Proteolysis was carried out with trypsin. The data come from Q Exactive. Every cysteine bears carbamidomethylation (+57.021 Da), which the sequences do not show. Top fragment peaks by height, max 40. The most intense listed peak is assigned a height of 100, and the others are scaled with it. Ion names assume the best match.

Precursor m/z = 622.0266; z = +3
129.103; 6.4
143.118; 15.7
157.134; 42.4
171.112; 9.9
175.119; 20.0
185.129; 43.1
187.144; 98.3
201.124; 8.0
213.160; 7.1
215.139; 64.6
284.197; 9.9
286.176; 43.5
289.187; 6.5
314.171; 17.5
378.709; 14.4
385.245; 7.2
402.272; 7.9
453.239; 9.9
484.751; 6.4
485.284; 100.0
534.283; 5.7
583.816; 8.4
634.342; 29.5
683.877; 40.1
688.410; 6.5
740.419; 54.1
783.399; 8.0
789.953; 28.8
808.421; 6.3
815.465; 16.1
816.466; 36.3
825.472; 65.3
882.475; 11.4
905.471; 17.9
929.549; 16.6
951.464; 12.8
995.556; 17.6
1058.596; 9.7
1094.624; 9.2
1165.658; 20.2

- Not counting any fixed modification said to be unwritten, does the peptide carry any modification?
  None.

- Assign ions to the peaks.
  y1 175.119, y5 485.284, y7(2+) 378.709, y9(2+) 484.751, y10(2+) 534.283, y11(2+) 583.816, y12(2+) 634.342, y13(2+) 683.877, y14(2+) 740.419, y15(2+) 789.953, y16(2+) 825.472, b2 215.139, b3 286.176, b4 385.245, y9-NH3 951.464, y16-H2O(2+) 816.466, a2 187.144, int(AV-CO) 143.118, int(LA-CO) 157.134, int(AV) 171.112, int(LA) 185.129, int(VT) 201.124, int(VL) 213.160, int(LAV) 284.197

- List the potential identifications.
  TLAVLVTVVPDRDPAAAR - 99%

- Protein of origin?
  Luciferase-like domain-containing protein (FRAAL2905, Q0RLQ5), residues 170 to 187.

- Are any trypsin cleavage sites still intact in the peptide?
  The sequence shows 1: after R12.